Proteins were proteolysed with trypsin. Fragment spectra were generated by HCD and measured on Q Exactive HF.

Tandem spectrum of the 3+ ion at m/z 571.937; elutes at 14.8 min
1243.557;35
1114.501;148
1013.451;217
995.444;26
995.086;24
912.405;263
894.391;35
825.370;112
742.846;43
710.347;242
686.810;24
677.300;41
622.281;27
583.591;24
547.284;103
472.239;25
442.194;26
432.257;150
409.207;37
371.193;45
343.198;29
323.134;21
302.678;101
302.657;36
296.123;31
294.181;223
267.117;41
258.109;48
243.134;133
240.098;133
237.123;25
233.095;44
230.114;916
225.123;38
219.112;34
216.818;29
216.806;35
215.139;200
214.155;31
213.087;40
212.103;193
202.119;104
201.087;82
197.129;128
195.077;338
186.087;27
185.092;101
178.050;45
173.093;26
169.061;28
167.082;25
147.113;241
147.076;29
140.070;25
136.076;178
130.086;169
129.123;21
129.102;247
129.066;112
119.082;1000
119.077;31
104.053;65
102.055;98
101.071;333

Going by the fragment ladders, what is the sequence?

The 3+ precursor at m/z 571.937 corresponds to a neutral mass of 1712.789 Da.

y ladder, starting at 19.018 for water plus a proton, read from the C-terminus:
y1 147.113: +128.095 = K
y3 432.257: +285.144 = a gap that could be E + R, or V + W
y4 547.284: +115.027 = D
y5 710.347: +163.063 = Y
y6 825.370: +115.023 = D
y7 912.405: +87.035 = S
y8 1013.451: +101.046 = T
y9 1114.501: +101.050 = T
From the final y ion to the whole peptide (MH+): 599.30 = residues left unassigned

Reading the b ions from the N-terminus, with a proton (1.007) as the start:
b2 230.114: +229.107 = a gap that could be Q + T
b3 343.198: +113.084 = L/I
b4 472.239: +129.041 = E

Between the cleavages of b 472.239 and y 1114.501, by the precursor mass: 128.06 = Q

Reading, N- to C-terminus: {229.107}LEQTTSDYD{285.144}K (unresolved stretches are given as masses). Mass does not tell L from I, so L stands for either.

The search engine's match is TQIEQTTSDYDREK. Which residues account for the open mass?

229.107: TQ, 229.106 by calculation
285.144: RE, 285.144 by calculation
Calculated mass 1712.785 Da; observed 1712.789 Da.

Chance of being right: 0.99
Peak identities: [(230.114, "b2"), (101.071, "imm. Q"), (912.405, "y7"), (129.102, "y1-H2O"), (710.347, "y5"), (147.113, "y1"), (1013.451, "y8"), (215.139, "IE-CO internal"), (212.103, "b2-H2O"), (136.076, "imm. Y"), (130.086, "y1-NH3"), (432.257, "y3"), (1114.501, "y9"), (243.134, "IE internal"), (240.098, "EQ-H2O internal"), (825.370, "y6"), (202.119, "a2"), (547.284, "y4"), (102.055, "imm. E"), (258.109, "EQ internal"), (371.193, "QIE internal"), (742.846, "y12^2+"), (677.300, "y11-H2O^2+"), (213.087, "b2-NH3"), (225.123, "IE-H2O internal"), (894.391, "y7-H2O"), (343.198, "b3"), (995.444, "y8-H2O"), (472.239, "b4")]